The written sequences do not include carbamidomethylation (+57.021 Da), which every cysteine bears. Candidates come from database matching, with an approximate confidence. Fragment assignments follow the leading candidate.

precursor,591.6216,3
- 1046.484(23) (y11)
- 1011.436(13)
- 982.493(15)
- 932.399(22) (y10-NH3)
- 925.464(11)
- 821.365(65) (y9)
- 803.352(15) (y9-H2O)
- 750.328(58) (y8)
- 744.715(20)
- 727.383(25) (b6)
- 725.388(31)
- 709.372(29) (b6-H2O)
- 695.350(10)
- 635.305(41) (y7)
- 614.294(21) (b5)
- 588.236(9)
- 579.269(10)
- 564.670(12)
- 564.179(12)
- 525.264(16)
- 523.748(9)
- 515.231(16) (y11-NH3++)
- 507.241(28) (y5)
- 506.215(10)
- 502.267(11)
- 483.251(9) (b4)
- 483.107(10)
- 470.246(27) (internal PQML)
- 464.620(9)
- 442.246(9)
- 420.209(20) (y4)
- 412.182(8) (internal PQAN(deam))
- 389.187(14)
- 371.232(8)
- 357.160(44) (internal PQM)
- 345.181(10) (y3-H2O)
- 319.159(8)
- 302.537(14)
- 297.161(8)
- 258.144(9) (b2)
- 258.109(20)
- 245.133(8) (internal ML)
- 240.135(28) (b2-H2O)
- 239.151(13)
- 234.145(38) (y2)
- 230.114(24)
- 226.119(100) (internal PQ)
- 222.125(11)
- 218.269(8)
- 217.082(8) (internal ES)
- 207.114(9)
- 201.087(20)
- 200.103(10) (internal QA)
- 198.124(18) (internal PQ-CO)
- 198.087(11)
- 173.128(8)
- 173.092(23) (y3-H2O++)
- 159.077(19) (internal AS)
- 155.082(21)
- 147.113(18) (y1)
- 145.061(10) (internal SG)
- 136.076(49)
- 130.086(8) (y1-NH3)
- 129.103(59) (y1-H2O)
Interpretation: EKPQMLPQAN(deam)GASGESK
ID confidence: 0.99
Close rivals: nothing close
Precursor mass error: +1.1 ppm
Bond coverage: 11 of 16
Measured neutral mass: 1771.843 Da
Stretches of unproven order: E1-K2, P3-Q4, P7-Q8, G11-A12, G14-E15

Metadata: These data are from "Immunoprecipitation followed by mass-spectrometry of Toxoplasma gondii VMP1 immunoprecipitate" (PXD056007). The material is from Toxoplasma gondii RH. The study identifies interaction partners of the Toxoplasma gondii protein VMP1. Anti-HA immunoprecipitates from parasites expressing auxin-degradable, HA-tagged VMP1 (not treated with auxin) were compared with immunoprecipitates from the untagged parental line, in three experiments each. Experimental condition: strain: RH TIR1; material: tachyzoites grown in human foreskin fibroblasts; genotype: parental (RHTIR1); treatment: no auxin (IAA); time: 48 h post-infection; extract: anti-HA immunoprecipitate. Protease for the digest: trypsin. The fragmentation method was HCD, and the measurements were made on Q Exactive HF.